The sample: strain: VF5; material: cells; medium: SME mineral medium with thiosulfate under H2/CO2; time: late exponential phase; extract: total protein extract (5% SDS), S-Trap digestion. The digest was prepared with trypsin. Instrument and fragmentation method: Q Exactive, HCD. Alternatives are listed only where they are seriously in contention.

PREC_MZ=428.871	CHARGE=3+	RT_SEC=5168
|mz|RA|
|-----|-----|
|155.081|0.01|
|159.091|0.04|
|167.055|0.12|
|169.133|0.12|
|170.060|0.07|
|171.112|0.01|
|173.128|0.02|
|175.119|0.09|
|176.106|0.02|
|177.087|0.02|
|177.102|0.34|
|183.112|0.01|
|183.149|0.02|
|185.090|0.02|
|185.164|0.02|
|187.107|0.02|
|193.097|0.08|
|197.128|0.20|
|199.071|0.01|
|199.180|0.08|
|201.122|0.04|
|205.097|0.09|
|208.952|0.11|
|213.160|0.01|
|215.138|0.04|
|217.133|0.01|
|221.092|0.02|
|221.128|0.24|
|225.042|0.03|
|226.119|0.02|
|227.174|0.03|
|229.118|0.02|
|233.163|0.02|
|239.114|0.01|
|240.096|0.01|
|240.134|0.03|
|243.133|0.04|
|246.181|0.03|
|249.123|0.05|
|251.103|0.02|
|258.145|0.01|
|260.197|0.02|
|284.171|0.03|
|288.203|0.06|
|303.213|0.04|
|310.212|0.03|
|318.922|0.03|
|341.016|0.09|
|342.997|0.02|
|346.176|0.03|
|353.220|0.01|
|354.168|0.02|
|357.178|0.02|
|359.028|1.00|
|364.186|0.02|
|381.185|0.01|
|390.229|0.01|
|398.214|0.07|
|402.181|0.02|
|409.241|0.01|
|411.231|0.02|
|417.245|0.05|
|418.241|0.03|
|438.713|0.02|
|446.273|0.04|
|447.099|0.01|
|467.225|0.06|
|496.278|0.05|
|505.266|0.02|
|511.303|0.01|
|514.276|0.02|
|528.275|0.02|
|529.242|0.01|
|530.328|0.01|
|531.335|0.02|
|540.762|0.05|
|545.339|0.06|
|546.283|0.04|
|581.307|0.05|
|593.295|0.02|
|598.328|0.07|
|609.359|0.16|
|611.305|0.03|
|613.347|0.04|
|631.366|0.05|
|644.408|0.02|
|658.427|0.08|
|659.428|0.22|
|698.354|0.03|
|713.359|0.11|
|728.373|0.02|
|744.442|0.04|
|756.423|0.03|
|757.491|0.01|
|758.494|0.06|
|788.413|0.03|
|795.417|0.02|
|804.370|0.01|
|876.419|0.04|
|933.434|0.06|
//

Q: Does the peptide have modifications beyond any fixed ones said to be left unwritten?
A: Nope.

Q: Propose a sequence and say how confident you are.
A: GFFGYDSINHK, 99%

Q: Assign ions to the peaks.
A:
y2 284.171
y3 398.214
y4 511.303
y5 598.328
y6 713.359
y6 2+ 357.178
y7 876.419
y7 2+ 438.713
y8 933.434
y8 2+ 467.225
y9 2+ 540.762
b2 205.097
y3-NH3 381.185
y5-NH3 581.307
a2 177.102

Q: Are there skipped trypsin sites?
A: No missed sites.

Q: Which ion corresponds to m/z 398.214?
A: The ion at m/z 398.214 is y3, corresponding to the last 3 residues (NHK), charge 1+.

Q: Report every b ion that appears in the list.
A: b2.

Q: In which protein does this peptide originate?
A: NADH dehydrogenase I chain G (nuoG, O66748), residues 271 to 281.